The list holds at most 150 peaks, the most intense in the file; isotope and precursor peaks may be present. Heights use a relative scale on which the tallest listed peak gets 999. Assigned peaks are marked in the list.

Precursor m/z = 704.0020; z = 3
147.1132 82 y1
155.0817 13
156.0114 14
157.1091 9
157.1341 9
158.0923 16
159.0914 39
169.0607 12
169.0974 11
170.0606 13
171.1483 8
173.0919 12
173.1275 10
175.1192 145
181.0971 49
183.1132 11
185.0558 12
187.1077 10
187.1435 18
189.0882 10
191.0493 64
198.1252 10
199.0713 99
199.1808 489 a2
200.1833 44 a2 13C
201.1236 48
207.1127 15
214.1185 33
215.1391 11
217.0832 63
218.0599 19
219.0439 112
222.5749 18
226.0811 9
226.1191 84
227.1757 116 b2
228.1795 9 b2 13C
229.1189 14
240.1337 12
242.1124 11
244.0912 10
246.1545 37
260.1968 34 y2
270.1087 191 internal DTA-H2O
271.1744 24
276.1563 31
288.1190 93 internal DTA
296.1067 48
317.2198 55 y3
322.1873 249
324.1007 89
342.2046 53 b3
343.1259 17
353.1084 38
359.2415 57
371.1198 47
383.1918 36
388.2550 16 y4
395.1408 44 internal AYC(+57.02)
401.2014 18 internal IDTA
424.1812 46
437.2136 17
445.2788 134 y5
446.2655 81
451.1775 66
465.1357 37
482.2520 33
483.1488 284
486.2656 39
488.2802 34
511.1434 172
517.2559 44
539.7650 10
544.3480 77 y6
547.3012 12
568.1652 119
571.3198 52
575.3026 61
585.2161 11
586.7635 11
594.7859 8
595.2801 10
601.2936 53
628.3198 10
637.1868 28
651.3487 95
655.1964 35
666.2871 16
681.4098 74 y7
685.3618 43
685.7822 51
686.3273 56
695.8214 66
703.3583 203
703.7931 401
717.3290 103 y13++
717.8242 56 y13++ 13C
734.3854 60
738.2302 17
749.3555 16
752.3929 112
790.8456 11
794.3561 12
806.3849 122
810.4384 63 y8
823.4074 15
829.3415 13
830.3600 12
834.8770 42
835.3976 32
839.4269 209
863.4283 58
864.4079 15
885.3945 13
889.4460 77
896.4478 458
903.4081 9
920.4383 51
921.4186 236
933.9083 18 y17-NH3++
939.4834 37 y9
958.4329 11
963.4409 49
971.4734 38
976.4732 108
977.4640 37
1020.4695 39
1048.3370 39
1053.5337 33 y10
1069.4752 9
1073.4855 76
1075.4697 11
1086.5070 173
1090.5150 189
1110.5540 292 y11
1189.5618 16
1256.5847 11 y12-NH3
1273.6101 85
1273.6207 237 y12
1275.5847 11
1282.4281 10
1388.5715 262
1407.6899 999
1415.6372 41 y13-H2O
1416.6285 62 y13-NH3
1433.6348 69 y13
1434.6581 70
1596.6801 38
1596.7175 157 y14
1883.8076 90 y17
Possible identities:
#1 LIDTAYC(+57.02)YGNEEHVGAGLK | 0.99
PTMs: carbamidomethylation on C7
Theoretical neutral mass: 2108.9837 Da
Matched intensity: 26%
Bond coverage: 16 of 18
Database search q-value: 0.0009
Protein: NADP-dependent oxidoreductase domain-containing protein (SMACR_06811, A0A8S8ZJY3)
Residues: 43-61
Species: Sordaria macrospora
Stretches of unproven order: T4-A5

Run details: The analysed material came from Sordaria macrospora. Proteolytic enzyme: trypsin. What were the spectra measured on? Q Exactive HF. Note that fragments of known charge are reported as if singly charged.